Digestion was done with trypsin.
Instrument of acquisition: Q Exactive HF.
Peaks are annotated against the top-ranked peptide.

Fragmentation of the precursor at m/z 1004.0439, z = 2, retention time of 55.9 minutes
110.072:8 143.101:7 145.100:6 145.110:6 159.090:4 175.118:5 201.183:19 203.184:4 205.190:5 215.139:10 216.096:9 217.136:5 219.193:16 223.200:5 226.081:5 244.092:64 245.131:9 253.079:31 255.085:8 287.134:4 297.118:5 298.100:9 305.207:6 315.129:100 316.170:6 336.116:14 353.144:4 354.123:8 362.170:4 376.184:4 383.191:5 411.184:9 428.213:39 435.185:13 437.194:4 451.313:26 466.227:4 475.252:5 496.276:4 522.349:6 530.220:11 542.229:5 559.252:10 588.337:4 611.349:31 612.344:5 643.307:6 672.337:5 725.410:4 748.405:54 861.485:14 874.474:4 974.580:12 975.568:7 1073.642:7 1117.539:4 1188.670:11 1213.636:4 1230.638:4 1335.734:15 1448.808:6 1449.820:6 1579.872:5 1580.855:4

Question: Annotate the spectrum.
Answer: b3 = 315.129, b2 = 244.092, y3 = 748.405, b4 = 428.213, y2 = 611.349, y1 = 451.313, y8 = 1335.734, y4 = 861.485, y5 = 974.580, y7 = 1188.670, b5 = 559.252, int(LM) = 245.131, a2 = 216.096, b3-NH3 = 298.100, b4-NH3 = 411.184, immonium H = 110.072, y6 = 1073.642, y9 M+1 = 1449.820, int(ALM) = 316.170, y9 = 1448.808, int(LM-CO) = 217.136, b2-H2O = 226.081, int(LFDV) = 475.252, y10 = 1579.872, b3-H2O = 297.118, b5-NH3 = 542.229, b6 = 672.337, int(FDV) = 362.170, a3 = 287.134, int(LFD) = 376.184

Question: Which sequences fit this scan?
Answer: NEALMLFDVLIHC[Carbamidomethyl]K[iTRAQ8plex]
Reliability: near certain